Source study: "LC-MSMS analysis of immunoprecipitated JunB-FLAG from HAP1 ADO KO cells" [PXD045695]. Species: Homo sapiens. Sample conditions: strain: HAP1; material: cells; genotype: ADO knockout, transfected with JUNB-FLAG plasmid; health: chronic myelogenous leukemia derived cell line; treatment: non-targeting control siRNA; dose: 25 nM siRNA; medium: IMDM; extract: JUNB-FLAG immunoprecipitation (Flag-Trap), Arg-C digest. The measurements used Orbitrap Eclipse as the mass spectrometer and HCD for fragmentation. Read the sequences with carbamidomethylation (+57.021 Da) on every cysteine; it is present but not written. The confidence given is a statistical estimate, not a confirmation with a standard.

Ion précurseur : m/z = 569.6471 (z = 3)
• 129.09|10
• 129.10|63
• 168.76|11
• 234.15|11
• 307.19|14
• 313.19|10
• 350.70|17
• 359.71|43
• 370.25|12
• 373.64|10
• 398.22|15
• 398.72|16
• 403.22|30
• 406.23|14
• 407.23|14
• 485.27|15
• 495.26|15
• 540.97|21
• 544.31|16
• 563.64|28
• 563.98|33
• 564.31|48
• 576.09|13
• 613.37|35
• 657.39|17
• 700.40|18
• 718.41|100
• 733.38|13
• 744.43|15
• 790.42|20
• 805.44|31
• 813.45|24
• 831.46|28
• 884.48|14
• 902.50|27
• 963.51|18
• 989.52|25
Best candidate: KIQSSLSSASPSKATKS, almost certain, 99%
Mods: none
Chemical formula: C71H127N21O27
Monoisotopic mass: 1705.9210 Da
Precursor mass error: -0.9 ppm
Bonds covered: 10 of 16
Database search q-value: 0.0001
Protein match: ORC ubiquitin ligase 1 (OBI1, Q5W0B1)
Location: 710-726
Protein's organism: Homo sapiens
Observed mass: 1705.919 Da
Matched peaks:
234.15: y2+
406.23: y4+
718.41: y7+
359.71: y7++
805.44: y8+
403.22: y8++
963.51: y10+
733.38: y15++
370.25: b3+
544.31: b5+
657.39: b6+
744.43: b7+
831.46: b8+
902.50: b9+
989.52: b10+
495.26: b10++
700.40: y7-H2O+
350.70: y7-H2O++
813.45: b8-H2O+
407.23: b8-H2O++
884.48: b9-H2O+
563.64: precursor-H2O+++
563.98: precursor-NH3+++
313.19: internal PSK
485.27: internal PSKAT
613.37: internal PSKATK
564.31: precursor-NH3+++ isotope